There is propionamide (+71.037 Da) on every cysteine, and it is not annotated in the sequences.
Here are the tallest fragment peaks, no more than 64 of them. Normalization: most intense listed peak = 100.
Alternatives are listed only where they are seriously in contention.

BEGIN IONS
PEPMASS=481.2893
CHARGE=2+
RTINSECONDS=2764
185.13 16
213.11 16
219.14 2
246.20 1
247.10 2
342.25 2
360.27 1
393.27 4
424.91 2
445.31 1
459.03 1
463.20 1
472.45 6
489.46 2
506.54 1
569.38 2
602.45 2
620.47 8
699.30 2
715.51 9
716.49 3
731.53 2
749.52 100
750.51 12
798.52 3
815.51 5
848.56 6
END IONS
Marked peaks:
| m/z | ion |
|---|---|
| 246.20 | y2 +VK |
| 393.27 | y3 +F |
| 620.47 | y5 +NL |
| 749.52 | y6 +E |
| 848.56 | y7 +V |
| 213.11 | b2 +LV |
| 342.25 | b3 +E |
| 569.38 | b5 +NL |
| 716.49 | b6 +F |
| 815.51 | b7 +V |
| 489.46 | y4-17 |
| 602.45 | y5-18 |
| 798.52 | b7-17 |
| 185.13 | a2 |
| 472.45 | parent-18^2+ |
| 750.51 | y6 M+1 |
Likeliest peptide: LVENLFVK
Est. probability: 99%
Also possible: n/a
Mods: none
Chemical formula: C46H76N10O12
Calculated monoisotopic mass: 960.5644 Da
Mass error: -0.4 ppm
Intensity explained: 89%
Bond coverage: 6 of 7
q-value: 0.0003
Measured neutral mass: 960.564 Da

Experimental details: Sample details: run type: fraction series; organism: Methanosaeta and Candidatus Velamenicoccus archaeovorus (enrichment culture); material: cells; medium: methanogenic medium with limonene as carbon source; fraction: gel slice 10. The proteins had been digested by trypsin. The fragmentation method was CID, and the measurements were made on LTQ Orbitrap Velos. MS2 resolution: low (0.5 m/z tolerance).